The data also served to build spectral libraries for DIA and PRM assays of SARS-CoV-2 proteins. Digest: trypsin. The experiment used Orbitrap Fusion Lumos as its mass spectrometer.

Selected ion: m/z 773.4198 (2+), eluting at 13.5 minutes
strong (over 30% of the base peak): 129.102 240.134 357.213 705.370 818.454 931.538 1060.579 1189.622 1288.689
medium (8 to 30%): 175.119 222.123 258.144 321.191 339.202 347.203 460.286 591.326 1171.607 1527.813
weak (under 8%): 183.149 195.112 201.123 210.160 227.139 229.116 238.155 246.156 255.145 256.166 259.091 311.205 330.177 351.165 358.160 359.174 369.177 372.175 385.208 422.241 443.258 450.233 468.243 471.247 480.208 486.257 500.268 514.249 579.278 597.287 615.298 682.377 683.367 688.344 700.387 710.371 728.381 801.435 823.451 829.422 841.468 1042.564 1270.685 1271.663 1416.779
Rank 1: EKVEEILNMLTAR (prob. 99%)
PTMs: none; Elemental formula: C66H116N18O22S; Calculated mass: 1544.8232 Da; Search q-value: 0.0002; Measured neutral mass: 1544.825 Da; Stretches of unproven order: none
Ion assignments: 175.119 is y1; 201.123 is internal VE-CO; 229.116 is internal VE; 240.134 is b2-H2O; 246.156 is y2; 258.144 is b2; 259.091 is internal EE; 330.177 is y3-NH3; 339.202 is b3-H2O; 347.203 is y3; 357.213 is b3; 358.160 is internal VEE; 359.174 is internal LNM; 372.175 is internal EEI; 443.258 is y4-NH3; 460.286 is y4; 468.243 is b4-H2O; 471.247 is internal VEEI; 486.257 is b4; 591.326 is y5; 597.287 is b5-H2O; 615.298 is b5; 688.344 is y6-NH3; 700.387 is y12-NH3++; 705.370 is y6; 710.371 is b6-H2O; 728.381 is b6; 818.454 is y7; 823.451 is b7-H2O; 841.468 is b7; 931.538 is y8; 1042.564 is y9-H2O; 1060.579 is y9; 1171.607 is y10-H2O; 1189.622 is y10; 1270.685 is y11-H2O; 1271.663 is y11-NH3; 1288.689 is y11; 1416.779 is y12